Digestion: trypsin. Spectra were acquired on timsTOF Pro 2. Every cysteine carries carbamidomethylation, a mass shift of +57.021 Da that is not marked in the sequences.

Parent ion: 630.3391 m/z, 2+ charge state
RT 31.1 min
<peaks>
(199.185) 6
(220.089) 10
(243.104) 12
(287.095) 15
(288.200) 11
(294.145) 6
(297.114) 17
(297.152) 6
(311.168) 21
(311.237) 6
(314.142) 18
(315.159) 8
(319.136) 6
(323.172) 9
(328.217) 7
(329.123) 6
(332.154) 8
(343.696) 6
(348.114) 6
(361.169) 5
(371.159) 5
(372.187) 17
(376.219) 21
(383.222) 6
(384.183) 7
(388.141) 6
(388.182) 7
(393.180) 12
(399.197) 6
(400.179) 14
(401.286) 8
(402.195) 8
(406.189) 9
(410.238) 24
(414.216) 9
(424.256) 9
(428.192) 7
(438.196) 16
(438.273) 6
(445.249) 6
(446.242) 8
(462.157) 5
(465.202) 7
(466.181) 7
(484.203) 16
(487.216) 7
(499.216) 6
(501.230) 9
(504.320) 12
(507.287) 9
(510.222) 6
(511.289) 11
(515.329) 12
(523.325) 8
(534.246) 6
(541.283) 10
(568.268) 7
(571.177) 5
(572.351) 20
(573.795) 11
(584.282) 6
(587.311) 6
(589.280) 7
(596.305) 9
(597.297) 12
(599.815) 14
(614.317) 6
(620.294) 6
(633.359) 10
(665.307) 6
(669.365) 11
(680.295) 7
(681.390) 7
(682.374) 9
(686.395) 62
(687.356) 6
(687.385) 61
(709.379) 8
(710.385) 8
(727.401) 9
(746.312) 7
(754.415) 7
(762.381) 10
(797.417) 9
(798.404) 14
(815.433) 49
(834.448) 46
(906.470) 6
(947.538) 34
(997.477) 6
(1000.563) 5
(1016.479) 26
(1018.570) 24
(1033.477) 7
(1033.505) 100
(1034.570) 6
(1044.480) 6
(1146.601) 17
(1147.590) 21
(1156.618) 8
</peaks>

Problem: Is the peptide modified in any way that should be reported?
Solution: Yes, record dioxidation on W3.

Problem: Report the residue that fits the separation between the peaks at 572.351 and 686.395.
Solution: With a residue mass of 114.043, asparagine (N) matches the gap of 114.044.

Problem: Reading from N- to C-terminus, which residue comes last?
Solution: Arginine (R)

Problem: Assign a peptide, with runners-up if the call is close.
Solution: LLW[Dioxidation]ENGNLLR (probable, 90%)

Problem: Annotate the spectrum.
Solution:
288.200  y2
343.696  y6 2+
399.197  NGNL internal
401.286  y3
445.249  b3
515.329  y4
572.351  y5
573.795  y9 2+
669.365  y6-NH3
686.395  y6
797.417  y7-H2O
798.404  y7-NH3
815.433  y7
1016.479  y8-NH3
1033.505  y8
1146.601  y9

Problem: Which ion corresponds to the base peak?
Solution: That's y8 at m/z 1033.505, in other words the last 8 residues (WENGNLLR), charge 1+.